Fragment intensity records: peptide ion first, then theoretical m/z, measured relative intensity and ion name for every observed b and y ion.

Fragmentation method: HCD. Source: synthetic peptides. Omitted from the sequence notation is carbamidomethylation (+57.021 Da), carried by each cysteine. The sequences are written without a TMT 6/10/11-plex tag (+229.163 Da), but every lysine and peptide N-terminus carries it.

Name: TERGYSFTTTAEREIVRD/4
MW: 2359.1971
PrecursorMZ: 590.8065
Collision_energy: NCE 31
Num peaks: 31
134.045 123 y(1)
290.146 86 y(2)
308.684 456 b(3)(2+)
331.218 37 b(1)
337.195 49 b(4)(2+)
389.214 123 y(3)
394.225 641 y(6)(2+)
418.727 49 b(5)(2+)
460.260 173 b(2)
462.243 148 b(6)(2+)
494.265 49 y(8)(2+)
502.298 222 y(4)
535.777 160 b(7)(2+)
544.788 111 y(9)(2+)
577.295 308 b(13)(3+)
586.301 999 b(8)(2+)
595.312 321 y(10)(2+)
620.309 308 b(14)(3+)
631.341 271 y(5)
634.322 197 y(16)(3+)
636.825 222 b(9)(2+)
645.836 518 y(11)(2+)
658.004 247 b(15)(3+)
687.349 234 b(10)(2+)
691.027 296 b(16)(3+)
719.370 271 y(12)(2+)
722.867 197 b(11)(2+)
762.886 370 y(13)(2+)
787.388 247 b(12)(2+)
844.418 86 y(14)(2+)
872.929 222 y(15)(2+)

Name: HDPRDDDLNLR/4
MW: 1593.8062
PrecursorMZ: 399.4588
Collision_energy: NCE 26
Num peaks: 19
175.119 130 y(1)
184.118 110 b(1)(2+)
201.627 10 y(3)(2+)
241.632 150 b(2)(2+)
284.150 20 b(5)(3+)
288.203 280 y(2)
322.493 100 b(6)(3+)
360.835 529 b(7)(3+)
367.229 120 b(1)
371.860 20 y(9)(3+)
402.246 639 y(3)
425.722 10 b(5)(2+)
482.256 999 b(2)
515.330 50 y(4)
540.749 939 b(7)(2+)
557.286 200 y(9)(2+)
597.291 120 b(8)(2+)
630.357 10 y(5)
654.312 30 b(9)(2+)

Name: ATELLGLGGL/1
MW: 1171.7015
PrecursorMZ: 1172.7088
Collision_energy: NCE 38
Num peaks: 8
301.207 200 b(1)
402.255 170 b(2)
531.298 999 b(3)
644.382 659 b(4)
757.466 260 b(5)
814.487 390 b(6)
927.571 60 b(7)
984.593 40 b(8)

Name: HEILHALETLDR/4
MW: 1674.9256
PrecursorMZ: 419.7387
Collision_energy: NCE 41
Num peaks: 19
175.119 709 y(1)
184.118 90 b(1)(2+)
248.639 100 b(2)(2+)
287.171 50 b(5)(3+)
290.146 280 y(2)
305.182 150 b(3)(2+)
361.724 70 b(4)(2+)
367.229 310 b(1)
403.230 250 y(3)
430.253 290 b(5)(2+)
465.772 80 b(6)(2+)
477.754 10 y(8)(2+)
496.272 799 b(2)
504.278 260 y(4)
609.356 879 b(3)
633.320 180 y(5)
722.440 999 b(4)
746.404 70 y(6)
817.441 60 y(7)